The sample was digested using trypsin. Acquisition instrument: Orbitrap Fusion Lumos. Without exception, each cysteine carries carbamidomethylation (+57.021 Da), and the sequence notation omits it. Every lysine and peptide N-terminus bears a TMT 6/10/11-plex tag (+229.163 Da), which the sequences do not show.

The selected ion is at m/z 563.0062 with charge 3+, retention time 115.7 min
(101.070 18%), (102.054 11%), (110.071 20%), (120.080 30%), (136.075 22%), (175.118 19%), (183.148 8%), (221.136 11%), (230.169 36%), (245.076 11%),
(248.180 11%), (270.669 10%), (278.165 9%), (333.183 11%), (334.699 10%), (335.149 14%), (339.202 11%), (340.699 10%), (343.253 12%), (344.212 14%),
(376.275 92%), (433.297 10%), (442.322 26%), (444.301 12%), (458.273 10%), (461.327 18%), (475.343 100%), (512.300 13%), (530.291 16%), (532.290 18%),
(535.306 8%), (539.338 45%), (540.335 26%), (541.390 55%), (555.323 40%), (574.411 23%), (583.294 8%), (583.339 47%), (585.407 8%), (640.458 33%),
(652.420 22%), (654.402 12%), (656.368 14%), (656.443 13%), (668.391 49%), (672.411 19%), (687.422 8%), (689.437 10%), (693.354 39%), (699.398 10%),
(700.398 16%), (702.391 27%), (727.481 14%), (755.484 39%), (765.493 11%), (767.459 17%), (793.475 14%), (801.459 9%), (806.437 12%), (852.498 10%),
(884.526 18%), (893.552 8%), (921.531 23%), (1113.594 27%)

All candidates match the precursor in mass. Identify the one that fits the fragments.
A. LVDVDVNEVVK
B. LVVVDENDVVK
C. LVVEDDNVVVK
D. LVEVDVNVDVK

The answer is LVVVDENDVVK, option B. b and y ions that find a matching peak: 6 for A, 11 for B, 7 for C and 6 for D.

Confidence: firm
Fragment annotation:
376.275 → y1
475.343 → y2
574.411 → y3
689.437 → y4
343.253 → b1
442.322 → b2
541.390 → b3
640.458 → b4
755.484 → b5
884.526 → b6
1113.594 → b8
672.411 → y4-NH3
102.054 → imm E
230.169 → cleaved tag